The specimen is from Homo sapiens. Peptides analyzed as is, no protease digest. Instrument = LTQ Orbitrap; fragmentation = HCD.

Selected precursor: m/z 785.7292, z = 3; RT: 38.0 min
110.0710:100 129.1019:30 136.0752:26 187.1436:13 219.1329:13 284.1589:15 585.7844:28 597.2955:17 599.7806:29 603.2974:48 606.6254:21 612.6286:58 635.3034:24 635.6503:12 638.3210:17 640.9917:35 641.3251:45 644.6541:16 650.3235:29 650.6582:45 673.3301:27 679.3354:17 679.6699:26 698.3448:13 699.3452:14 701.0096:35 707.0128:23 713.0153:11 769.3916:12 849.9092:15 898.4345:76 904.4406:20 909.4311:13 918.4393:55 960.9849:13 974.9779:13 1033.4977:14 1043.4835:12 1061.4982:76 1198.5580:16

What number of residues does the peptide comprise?
The peptide has 22 residues.

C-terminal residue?
S (serine).

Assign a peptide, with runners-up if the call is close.
ENGGARLAEYHAKATEHLSTLS
Estimated confidence: confident

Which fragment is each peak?
imm(H) = 110.0710, imm(Y) = 136.0752, y(2)+ = 219.1329, b(11)++ = 599.7806, b(12)++ = 635.3034, b(13)++ = 699.3452, b(8)+ = 769.3916, b(16)++ = 849.9092, b(9)+ = 898.4345, b(17)-H2O++ = 909.4311, b(17)++ = 918.4393, b(18)++ = 974.9779, a(10)+ = 1033.4977, b(10)-H2O+ = 1043.4835, b(10)+ = 1061.4982, b(11)+ = 1198.5580

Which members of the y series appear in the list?
y2.